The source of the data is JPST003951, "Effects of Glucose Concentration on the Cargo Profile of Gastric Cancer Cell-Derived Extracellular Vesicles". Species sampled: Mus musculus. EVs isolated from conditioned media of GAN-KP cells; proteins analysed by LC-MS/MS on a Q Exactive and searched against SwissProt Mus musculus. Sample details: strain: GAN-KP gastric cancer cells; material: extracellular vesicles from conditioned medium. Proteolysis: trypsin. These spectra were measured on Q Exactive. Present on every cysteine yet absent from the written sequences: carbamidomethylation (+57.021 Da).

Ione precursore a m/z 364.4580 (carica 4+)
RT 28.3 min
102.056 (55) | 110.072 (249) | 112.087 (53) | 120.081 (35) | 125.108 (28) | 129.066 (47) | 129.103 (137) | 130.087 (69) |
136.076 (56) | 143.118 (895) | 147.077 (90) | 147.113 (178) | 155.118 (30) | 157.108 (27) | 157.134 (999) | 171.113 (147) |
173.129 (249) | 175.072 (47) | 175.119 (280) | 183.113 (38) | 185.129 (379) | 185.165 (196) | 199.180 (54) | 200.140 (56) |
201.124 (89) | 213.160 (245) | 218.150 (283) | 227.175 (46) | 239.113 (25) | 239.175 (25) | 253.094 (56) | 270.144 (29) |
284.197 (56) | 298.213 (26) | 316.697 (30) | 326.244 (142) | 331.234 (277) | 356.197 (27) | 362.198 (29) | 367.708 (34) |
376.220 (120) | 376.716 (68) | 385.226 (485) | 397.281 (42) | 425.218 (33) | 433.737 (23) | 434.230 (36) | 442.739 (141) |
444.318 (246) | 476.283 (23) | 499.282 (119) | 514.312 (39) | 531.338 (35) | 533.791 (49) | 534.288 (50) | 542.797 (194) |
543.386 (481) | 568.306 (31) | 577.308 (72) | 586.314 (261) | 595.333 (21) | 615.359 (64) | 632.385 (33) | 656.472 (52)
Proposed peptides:
1) GLLSSLDHTSIRR: 99%
Modifications: none; Theoretical neutral mass: 1453.8001 Da; Mass error: +1.9 ppm; Share of listed intensity explained: 50%; Cleavages seen: 9 of 12; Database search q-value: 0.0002; From protein: Cytochrome c1, heme protein, mitochondrial (Cyc1, Q9D0M3); Position in protein: 100-112; Neutral mass: 1453.803 Da; Residues whose order the peaks leave open: G1-L2, S10-R12
Fragment assignments: H immonium 110.07, R-NH3 immonium 112.09, a2 143.12, SS-CO internal 147.08, y1-H2O 157.11, b2 171.11, LS-CO internal 173.13, SS internal 175.07, y1 175.12, LS-H2O internal 183.11, LL-CO internal 199.18, LS internal 201.12, LL internal 227.18, HT internal 239.11, DH internal 253.09, b3 284.20, y5²⁺ 316.70, y9³⁺ 362.20, y6-H2O²⁺ 376.22, y6-NH3²⁺ 376.72, y6²⁺ 385.23, y7-H2O²⁺ 433.74, y7-NH3²⁺ 434.23, y7²⁺ 442.74, y8²⁺ 499.28, y4-NH3 514.31, y4 531.34, y9-H2O²⁺ 533.79, y9-NH3²⁺ 534.29, y9²⁺ 542.80, y10-H2O²⁺ 577.31, y10²⁺ 586.31, y5-NH3 615.36, y5 632.39